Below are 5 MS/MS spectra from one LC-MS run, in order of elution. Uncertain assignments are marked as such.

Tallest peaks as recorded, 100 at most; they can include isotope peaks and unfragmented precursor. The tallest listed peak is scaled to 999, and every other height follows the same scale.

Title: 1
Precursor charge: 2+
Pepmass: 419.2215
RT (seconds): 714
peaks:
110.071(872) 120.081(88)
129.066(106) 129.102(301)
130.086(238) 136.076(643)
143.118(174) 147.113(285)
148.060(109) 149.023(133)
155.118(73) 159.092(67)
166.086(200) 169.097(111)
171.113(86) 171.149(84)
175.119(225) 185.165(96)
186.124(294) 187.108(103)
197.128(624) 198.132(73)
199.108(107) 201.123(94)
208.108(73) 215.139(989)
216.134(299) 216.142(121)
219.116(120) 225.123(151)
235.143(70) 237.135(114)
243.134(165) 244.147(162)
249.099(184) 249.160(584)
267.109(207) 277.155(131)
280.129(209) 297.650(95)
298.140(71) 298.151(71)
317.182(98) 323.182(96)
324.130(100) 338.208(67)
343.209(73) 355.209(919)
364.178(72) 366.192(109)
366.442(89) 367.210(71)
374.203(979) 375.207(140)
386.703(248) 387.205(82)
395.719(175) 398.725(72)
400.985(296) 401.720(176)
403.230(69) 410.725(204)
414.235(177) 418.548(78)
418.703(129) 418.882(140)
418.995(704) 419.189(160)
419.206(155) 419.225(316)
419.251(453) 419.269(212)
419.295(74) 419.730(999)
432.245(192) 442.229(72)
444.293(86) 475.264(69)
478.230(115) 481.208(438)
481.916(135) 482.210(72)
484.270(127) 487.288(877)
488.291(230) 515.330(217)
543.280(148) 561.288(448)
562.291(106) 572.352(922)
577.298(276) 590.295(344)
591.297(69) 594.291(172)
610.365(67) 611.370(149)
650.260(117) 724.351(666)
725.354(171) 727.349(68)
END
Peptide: LYEDIGK [firm]
Share of listed intensity explained: 21%
Assignments:
129.10  y1-H2O+
130.09  y1-NH3+
136.08  immonium Y
147.11  y1+
186.12  y2-H2O+
187.11  y2-NH3+
249.16  a2+
277.16  b2+
414.24  y4-H2O+
419.23  p++
432.25  y4+
543.28  y5-H2O+
561.29  y5+
562.29  y5+ isotope
724.35  y6+
725.35  y6+ isotope

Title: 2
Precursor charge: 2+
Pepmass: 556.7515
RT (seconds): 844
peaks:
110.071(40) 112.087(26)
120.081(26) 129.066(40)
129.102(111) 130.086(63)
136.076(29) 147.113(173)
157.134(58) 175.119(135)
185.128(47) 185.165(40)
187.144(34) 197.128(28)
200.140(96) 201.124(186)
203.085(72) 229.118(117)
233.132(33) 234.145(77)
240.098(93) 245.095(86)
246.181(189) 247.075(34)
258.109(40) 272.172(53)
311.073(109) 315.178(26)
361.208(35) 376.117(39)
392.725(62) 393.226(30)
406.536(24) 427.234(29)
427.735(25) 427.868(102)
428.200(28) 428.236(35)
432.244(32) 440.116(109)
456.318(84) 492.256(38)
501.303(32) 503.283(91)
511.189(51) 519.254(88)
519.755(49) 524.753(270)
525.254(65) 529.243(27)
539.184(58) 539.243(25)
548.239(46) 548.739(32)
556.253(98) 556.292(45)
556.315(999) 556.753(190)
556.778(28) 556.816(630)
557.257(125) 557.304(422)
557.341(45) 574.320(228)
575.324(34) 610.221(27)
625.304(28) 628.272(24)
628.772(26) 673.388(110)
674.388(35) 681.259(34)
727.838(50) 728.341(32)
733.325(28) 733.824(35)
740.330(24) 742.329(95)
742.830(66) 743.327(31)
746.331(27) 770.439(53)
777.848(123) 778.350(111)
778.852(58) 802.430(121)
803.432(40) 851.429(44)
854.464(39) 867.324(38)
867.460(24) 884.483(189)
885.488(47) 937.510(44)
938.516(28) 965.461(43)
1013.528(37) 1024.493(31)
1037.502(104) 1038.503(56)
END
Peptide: M[Oxidation]M[Dioxidation]EVAAADVK [good]
Share of listed intensity explained: 31%
Assignments:
129.10  y1-H2O+
130.09  y1-NH3+
147.11  y1+
246.18  y2+
247.08  b2-CH4SO+
258.11  internal AAD
311.07  b2+
361.21  y3+
376.12  b3-CH4SO+
432.24  y4+
440.12  b3+
503.28  y5+
511.19  a4+
524.75  p-CH4SO++
525.25  p-CH4SO++ isotope
539.18  b4+
548.24  p-NH3++
548.74  p-NH3++ isotope
556.75  p++
557.26  p++ isotope
574.32  y6+
575.32  y6+ isotope
610.22  b5+
673.39  y7+
674.39  y7+ isotope
681.26  b6+
802.43  y8+
803.43  y8+ isotope
867.32  b8+
965.46  y9+

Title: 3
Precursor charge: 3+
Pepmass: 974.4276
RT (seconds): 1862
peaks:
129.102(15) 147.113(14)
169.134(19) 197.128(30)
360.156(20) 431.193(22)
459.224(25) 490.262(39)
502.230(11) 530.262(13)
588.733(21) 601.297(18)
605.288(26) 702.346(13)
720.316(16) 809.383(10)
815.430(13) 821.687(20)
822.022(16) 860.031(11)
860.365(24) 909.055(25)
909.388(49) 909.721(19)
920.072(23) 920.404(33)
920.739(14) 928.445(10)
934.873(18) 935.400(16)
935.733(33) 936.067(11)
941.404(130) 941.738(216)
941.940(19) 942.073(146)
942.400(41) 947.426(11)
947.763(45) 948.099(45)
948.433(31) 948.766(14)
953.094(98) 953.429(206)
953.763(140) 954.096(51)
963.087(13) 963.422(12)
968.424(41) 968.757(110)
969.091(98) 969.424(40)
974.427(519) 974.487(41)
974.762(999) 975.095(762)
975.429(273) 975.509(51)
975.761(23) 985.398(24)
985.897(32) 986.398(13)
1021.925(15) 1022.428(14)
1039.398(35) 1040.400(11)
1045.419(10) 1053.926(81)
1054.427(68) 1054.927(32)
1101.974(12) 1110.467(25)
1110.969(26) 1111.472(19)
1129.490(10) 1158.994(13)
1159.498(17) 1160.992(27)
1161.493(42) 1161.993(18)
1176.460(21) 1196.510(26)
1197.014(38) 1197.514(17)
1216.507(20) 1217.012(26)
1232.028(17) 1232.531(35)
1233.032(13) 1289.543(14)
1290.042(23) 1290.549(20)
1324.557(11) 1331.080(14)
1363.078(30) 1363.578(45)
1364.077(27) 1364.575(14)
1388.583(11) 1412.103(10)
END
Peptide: VPFDAATLHTSTAM[Dioxidation]AAQHGM[Oxidation]DDDGTGQK [good]
Share of listed intensity explained: 91%
Assignments:
129.10  y1-H2O+
147.11  y1+
169.13  a2+
197.13  b2+
360.16  internal PFD
431.19  internal PFDA
459.22  b4+
490.26  y5+
502.23  internal PFDAA
530.26  b5+
588.73  y11++
601.30  b6+
605.29  y6+
702.35  b7+
720.32  y7+
809.38  b16++
815.43  b8+
860.03  y25+++
860.37  y25+++ isotope
909.06  y26+++
909.39  y26+++ isotope
909.72  y26+++ 2nd isotope
934.87  y18++
941.40  y27+++
941.74  y27+++ isotope
941.94  b18++
942.07  y27+++ 2nd isotope
942.40  y27+++ 3rd isotope
953.09  p-CH4SO+++
953.43  p-CH4SO+++ isotope
953.76  p-CH4SO+++ 2nd isotope
954.10  p-CH4SO+++ 3rd isotope
968.42  p-H2O+++
968.76  p-NH3+++
969.09  p-NH3+++ isotope
969.42  p-NH3+++ 2nd isotope
974.43  p+++
974.76  p+++ isotope
975.10  p+++ 2nd isotope
975.43  p+++ 3rd isotope
985.40  y19++
985.90  y19++ isotope
986.40  y19++ 2nd isotope
1021.93  y20-CH4SO++
1022.43  y20-CH4SO++ isotope
1039.40  y10+
1040.40  y10+ isotope
1045.42  y20-NH3++
1053.93  y20++
1054.43  y20++ isotope
1054.93  y20++ 2nd isotope
1110.47  y21++
1110.97  y21++ isotope
1111.47  y21++ 2nd isotope
1158.99  b22++
1159.50  b22++ isotope
1160.99  y22++
1161.49  y22++ isotope
1161.99  y22++ 2nd isotope
1176.46  y11+
1196.51  y23++
1197.01  y23++ isotope
1197.51  y23++ 2nd isotope
1216.51  b23++
1217.01  b23++ isotope
1232.03  y24++
1232.53  y24++ isotope
1233.03  y24++ 2nd isotope
1289.54  y25++
1290.04  y25++ isotope
1290.55  y25++ 2nd isotope
1331.08  y26-CH4SO++
1363.08  y26++
1363.58  y26++ isotope
1364.08  y26++ 2nd isotope
1364.58  y26++ 3rd isotope

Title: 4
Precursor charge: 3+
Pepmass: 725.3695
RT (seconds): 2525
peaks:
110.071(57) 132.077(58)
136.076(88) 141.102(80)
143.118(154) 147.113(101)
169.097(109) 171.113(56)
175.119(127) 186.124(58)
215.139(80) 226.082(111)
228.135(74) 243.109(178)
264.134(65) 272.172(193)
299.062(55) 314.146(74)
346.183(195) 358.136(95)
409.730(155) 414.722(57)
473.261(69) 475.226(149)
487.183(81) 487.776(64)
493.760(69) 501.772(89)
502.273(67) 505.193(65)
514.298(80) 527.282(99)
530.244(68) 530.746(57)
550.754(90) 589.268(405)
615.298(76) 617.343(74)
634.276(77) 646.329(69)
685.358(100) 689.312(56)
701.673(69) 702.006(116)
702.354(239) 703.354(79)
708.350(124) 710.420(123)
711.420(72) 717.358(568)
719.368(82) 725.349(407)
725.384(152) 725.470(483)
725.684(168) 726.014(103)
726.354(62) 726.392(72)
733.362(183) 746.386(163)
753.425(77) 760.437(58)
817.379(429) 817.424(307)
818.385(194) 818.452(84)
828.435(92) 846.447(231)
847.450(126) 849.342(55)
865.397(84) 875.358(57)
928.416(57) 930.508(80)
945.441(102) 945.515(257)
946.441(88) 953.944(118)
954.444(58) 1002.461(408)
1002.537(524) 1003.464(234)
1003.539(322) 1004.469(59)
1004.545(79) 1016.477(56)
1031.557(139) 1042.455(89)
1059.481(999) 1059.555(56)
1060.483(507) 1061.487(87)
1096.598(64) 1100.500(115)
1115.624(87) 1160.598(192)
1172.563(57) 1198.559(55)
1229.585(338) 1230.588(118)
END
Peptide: NQAK[Carbamidomethyl]FSLVGIGGQDLNEGNR [fair]
Assignments:
143.12  internal GI-CO
171.11  internal GI
175.12  y1+
226.08  b2-NH3+
228.14  internal LN
243.11  b2+
314.15  b3+
346.18  y3+
358.14  internal GGQD
414.72  b7-H2O++
473.26  b8++
475.23  y4+
501.77  b9++
502.27  b9++ isotope
530.24  y10++
530.75  y10++ isotope
589.27  y5+
615.30  y12++
646.33  b5+
702.35  y6+
703.35  y6+ isotope
719.37  p-H2O+++
733.36  b6+
817.38  y7+
818.39  y7+ isotope
818.45  a7+
828.44  b7-H2O+
846.45  b7+
847.45  b7+ isotope
928.42  y8-NH3+
945.44  y8+
945.52  b8+
946.44  y8+ isotope
1002.46  y9+
1002.54  b9+
1003.46  y9+ isotope
1003.54  b9+ isotope
1004.47  y9+ 2nd isotope
1004.55  b9+ 2nd isotope
1042.46  y10-NH3+
1059.48  y10+
1060.48  y10+ isotope
1061.49  y10+ 2nd isotope
1115.62  b10+
1172.56  y11+
1229.59  y12+
1230.59  y12+ isotope

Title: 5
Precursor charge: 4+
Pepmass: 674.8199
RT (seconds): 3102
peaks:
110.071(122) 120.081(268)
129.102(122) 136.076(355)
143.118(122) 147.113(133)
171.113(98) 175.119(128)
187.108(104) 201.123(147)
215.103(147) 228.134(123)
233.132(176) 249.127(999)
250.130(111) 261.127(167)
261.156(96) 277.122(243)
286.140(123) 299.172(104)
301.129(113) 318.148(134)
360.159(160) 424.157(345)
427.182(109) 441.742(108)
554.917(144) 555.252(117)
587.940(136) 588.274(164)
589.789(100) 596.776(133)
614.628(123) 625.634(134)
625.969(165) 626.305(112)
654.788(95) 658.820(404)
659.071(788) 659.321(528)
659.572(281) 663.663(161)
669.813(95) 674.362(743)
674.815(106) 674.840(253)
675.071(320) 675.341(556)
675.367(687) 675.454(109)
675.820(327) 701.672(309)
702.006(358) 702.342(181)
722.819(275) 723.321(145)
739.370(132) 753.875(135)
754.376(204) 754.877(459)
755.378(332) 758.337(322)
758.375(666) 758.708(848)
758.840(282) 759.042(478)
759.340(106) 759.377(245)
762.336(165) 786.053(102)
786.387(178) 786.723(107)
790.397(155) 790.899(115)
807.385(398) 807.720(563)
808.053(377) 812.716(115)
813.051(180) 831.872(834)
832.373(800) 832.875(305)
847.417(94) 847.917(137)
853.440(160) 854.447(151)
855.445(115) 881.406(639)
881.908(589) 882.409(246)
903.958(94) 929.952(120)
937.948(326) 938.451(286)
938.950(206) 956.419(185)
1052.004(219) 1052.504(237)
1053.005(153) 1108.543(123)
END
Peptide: M[Dioxidation]LM[Oxidation]GLDLLVFAHDHVGHGQSEGER [good]
Share of listed intensity explained: 69%
Assignments:
110.07  immonium H
120.08  immonium F
143.12  internal GL-CO
171.11  internal GL
175.12  y1+
233.13  internal LM[Oxidation]-CO
249.13  a2+
250.13  a2+ isotope
261.13  internal LM[Oxidation]
277.12  b2+
286.14  internal GLD
318.15  internal LM[Oxidation]G
360.16  b3-CH4SO+
424.16  b3+
554.92  y15+++
555.25  y15+++ isotope
587.94  y16+++
588.27  y16+++ isotope
596.78  y11++
625.63  y17+++
625.97  y17+++ isotope
626.31  y17+++ 2nd isotope
658.82  p-CH4SO++++
659.07  p-CH4SO++++ isotope
659.32  p-CH4SO++++ 2nd isotope
659.57  p-CH4SO++++ 3rd isotope
674.82  p++++
675.07  p++++ isotope
701.67  y19+++
702.01  y19+++ isotope
702.34  y19+++ 2nd isotope
722.82  y13++
723.32  y13++ isotope
739.37  y20+++
758.34  y14++
758.38  y21+++
758.71  y21+++ isotope
758.84  y14++ isotope
759.04  y21+++ 2nd isotope
759.34  y14++ 2nd isotope
759.38  y21+++ 3rd isotope
762.34  y7+
807.39  y22+++
807.72  y22+++ isotope
808.05  y22+++ 2nd isotope
831.87  y15++
832.37  y15++ isotope
832.88  y15++ 2nd isotope
881.41  y16++
881.91  y16++ isotope
882.41  y16++ 2nd isotope
937.95  y17++
938.45  y17++ isotope
938.95  y17++ 2nd isotope
956.42  y9+
1052.00  y19++
1052.50  y19++ isotope
1053.01  y19++ 2nd isotope
1108.54  y20++

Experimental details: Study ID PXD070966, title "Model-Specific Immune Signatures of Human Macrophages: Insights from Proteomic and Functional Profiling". Derived from Homo sapiens. Sample conditions: material: PBMC-derived macrophages; treatment: untreated; time: 48 h; medium: RPMI-1640 with 5% human serum and M-CSF. Proteolytic enzyme: trypsin. Tandem mass spectra were obtained on Orbitrap Exploris 480 by means of HCD fragmentation.